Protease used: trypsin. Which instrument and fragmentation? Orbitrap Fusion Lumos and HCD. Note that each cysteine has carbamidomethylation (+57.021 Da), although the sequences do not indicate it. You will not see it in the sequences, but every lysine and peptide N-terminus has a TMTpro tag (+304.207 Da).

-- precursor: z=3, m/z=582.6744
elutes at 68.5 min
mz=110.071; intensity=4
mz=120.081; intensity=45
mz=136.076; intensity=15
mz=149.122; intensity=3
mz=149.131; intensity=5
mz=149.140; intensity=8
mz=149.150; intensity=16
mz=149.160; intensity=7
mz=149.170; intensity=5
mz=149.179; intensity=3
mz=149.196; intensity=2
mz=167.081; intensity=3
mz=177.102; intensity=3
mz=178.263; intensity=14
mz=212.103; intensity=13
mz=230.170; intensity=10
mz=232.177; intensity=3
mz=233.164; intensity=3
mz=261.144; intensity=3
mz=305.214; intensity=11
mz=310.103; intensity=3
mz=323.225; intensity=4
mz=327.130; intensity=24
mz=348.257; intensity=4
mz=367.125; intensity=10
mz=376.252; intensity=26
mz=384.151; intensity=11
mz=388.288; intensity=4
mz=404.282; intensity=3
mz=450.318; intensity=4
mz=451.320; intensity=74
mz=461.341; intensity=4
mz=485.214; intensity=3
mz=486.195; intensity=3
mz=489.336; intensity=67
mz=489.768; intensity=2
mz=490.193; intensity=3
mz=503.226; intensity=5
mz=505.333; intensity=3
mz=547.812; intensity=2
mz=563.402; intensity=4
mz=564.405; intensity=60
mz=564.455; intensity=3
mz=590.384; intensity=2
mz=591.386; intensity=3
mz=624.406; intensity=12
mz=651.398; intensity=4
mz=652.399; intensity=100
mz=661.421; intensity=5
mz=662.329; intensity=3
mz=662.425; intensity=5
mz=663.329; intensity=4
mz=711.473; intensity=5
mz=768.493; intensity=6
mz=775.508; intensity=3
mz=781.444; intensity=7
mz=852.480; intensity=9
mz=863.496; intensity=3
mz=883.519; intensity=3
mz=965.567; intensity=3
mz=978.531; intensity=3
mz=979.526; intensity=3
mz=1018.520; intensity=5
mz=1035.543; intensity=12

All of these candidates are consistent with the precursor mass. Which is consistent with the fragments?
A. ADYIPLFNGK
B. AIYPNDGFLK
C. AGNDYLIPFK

B, sequence AIYPNDGFLK.

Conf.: high, 99%
Peak assignments: 451.320 is y1 | 564.405 is y2 | 711.473 is y3 | 768.493 is y4 | 883.519 is y5 | 547.812 is y7^2 | 376.252 is b1 | 489.336 is b2 | 652.399 is b3 | 863.496 is b5 | 978.531 is b6 | 1035.543 is b7 | 1018.520 is b7-NH3 | 348.257 is a1 | 461.341 is a2 | 624.406 is a3 | 212.103 is int PN | 327.130 is int PND | 384.151 is int PNDG | 490.193 is int YPND | 120.081 is imm(F) | 136.076 is imm(Y) | 305.214 is cleaved tag | 979.526 is b6 isotope